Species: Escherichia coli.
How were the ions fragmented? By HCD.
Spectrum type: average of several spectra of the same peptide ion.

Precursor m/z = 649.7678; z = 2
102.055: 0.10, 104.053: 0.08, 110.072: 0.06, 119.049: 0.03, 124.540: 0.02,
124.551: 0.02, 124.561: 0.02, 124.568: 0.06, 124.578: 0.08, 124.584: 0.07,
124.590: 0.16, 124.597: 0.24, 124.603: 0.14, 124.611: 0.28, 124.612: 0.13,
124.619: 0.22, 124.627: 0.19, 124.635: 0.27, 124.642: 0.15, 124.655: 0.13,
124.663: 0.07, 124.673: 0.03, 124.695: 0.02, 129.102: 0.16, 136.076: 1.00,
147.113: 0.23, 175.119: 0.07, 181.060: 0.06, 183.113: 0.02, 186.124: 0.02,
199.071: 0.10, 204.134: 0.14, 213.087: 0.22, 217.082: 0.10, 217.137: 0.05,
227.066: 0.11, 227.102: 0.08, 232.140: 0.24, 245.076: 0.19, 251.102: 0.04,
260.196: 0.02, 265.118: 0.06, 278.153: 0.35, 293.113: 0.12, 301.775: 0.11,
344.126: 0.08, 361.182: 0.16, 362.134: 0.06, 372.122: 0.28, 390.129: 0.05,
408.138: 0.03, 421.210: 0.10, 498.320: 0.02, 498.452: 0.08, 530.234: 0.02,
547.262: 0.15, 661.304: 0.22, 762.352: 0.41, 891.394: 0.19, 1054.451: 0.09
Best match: EDYETNWEGR 99%
Modified residues: none; Molecular formula: C55H75N15O22; Monoisotopic mass: 1297.5211 Da; Matched intensity: 39%; From protein: Uncharacterized protein YbiU (ybiU, P75791); Protein's organism: Escherichia coli; Stretches of unproven order: E1-D2
Labelled peaks: 175.119 (y1) | 232.140 (y2) | 361.182 (y3) | 547.262 (y4) | 661.304 (y5) | 762.352 (y6) | 891.394 (y7) | 1054.451 (y8) | 245.076 (b2) | 408.138 (b3) | 530.234 (y4-NH3) | 227.066 (b2-H2O) | 390.129 (b3-H2O) | 102.055 (a1) | 217.082 (a2) | 136.076 (Imm-Y)